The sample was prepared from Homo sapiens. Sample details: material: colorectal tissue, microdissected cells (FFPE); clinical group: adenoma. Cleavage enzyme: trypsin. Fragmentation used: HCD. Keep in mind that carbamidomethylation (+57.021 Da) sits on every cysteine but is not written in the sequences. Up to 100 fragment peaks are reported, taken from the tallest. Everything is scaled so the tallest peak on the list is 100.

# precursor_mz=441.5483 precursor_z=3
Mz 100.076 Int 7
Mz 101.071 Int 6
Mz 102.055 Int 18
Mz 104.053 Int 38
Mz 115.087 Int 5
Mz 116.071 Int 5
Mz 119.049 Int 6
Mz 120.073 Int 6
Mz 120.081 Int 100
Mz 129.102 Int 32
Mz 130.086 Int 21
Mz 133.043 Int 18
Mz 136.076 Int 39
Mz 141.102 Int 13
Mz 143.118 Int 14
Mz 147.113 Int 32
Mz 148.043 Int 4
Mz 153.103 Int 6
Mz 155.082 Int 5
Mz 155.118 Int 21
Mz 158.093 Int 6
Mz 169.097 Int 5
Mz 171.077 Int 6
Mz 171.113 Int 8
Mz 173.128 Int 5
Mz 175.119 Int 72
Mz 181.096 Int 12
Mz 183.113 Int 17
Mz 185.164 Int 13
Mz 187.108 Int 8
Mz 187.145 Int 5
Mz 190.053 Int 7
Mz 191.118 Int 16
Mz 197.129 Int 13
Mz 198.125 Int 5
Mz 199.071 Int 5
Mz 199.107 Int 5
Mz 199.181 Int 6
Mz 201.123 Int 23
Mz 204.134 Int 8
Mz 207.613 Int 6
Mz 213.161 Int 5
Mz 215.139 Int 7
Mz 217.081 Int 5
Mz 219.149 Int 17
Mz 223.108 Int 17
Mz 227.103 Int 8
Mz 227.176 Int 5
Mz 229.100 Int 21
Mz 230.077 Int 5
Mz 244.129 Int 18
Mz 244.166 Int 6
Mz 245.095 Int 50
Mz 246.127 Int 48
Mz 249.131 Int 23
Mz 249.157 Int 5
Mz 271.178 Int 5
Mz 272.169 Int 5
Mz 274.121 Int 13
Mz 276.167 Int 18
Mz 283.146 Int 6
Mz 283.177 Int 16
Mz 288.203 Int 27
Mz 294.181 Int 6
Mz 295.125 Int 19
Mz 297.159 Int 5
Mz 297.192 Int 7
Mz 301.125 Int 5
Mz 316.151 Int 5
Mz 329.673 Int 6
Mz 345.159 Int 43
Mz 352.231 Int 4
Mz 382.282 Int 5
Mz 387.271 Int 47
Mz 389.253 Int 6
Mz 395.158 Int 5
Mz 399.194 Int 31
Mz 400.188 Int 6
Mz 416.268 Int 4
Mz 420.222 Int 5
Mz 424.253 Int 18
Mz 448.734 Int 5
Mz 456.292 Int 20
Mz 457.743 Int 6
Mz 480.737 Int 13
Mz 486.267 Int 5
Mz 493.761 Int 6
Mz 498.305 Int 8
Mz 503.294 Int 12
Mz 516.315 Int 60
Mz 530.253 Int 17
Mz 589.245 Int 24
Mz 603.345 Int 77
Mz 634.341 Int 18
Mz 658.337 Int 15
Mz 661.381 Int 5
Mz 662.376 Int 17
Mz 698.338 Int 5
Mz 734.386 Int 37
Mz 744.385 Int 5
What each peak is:
m/z 603.345: y5
m/z 175.119: y1
m/z 516.315: y4
m/z 246.127: a2
m/z 387.271: y3
m/z 345.159: b3
m/z 104.053: immonium M
m/z 734.386: y6
m/z 288.203: y2
m/z 589.245: b5
m/z 133.043: a1
m/z 102.055: immonium E
m/z 480.737: y8-H2O++
m/z 274.121: b2
m/z 498.305: y4-H2O
m/z 158.093: y1-NH3
m/z 271.178: y2-NH3
m/z 316.151: SEV internal
Sequence: CLAPM[Oxidation]MSEVIR
Confidence: secure, 99%
Modified residues: oxidation on M5
Theoretical neutral mass: 1321.6193 Da
Precursor error: +2.9 ppm
Share of listed intensity explained: 36%
From protein: Trifunctional enzyme subunit alpha, mitochondrial (HADHA, P40939)
Position in protein: 550-560
Organism: Homo sapiens